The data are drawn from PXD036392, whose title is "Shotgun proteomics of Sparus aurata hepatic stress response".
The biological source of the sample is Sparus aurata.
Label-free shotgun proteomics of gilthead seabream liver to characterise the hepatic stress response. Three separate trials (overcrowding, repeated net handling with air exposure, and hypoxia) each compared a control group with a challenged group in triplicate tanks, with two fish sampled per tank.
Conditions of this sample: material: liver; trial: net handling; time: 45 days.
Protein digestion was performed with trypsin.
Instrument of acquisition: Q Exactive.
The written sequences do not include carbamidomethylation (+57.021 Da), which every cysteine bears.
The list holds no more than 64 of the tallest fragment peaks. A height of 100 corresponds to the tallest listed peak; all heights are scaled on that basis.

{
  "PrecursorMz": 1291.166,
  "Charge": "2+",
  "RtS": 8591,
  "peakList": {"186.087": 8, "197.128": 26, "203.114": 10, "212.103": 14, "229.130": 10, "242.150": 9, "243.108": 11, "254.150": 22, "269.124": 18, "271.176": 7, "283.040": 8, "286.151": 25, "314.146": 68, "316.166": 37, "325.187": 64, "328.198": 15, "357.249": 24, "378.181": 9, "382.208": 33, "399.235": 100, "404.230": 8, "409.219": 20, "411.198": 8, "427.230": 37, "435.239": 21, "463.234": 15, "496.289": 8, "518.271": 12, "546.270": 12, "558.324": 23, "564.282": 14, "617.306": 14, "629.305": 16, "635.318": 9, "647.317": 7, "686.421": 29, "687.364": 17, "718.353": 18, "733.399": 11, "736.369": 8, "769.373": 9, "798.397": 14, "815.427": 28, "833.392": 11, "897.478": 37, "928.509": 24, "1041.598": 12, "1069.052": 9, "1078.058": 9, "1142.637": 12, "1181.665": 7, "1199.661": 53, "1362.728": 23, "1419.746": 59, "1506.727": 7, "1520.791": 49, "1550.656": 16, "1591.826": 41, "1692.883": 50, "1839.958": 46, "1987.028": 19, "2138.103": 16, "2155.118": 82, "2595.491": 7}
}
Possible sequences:
#1 AGGAGIPAFFTATGYGTLIQEGGSPIK (prob. 99%)
Chemical formula: C118H181N29O36
Bonds covered: 18 of 26
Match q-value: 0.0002
From protein: Succinyl-CoA:3-ketoacid-coenzyme A transferase (OXCT2, A0A671V3I3)
Organism: Sparus aurata
Observed mass: 2580.317 Da
Annotation: 399.235 (a6) | 2155.118 (y21) | 314.146 (b5) | 1419.746 (y14) | 1199.661 (y12) | 1692.883 (y17) | 1520.791 (y15) | 1839.958 (y18) | 1591.826 (y16) | 316.166 (int. PAF) | 427.230 (b6) | 815.427 (y8) | 286.151 (a5) | 357.249 (y3) | 928.509 (y9) | 558.324 (y6) | 1362.728 (y13) | 409.219 (b6-H2O) | 1987.028 (y19) | 687.364 (y7) | 463.234 (int. PAFF) | 564.282 (int. PAFFT) | 798.397 (y8-NH3) | 1041.598 (y10) | 1142.637 (y11) | 243.108 (int. GGAG) | 242.150 (int. IQ) | 1078.058 (y21^2+) | 635.318 (int. PAFFTA) | 1069.052 (y21-H2O^2+) | 186.087 (b3) | 1181.665 (y12-H2O)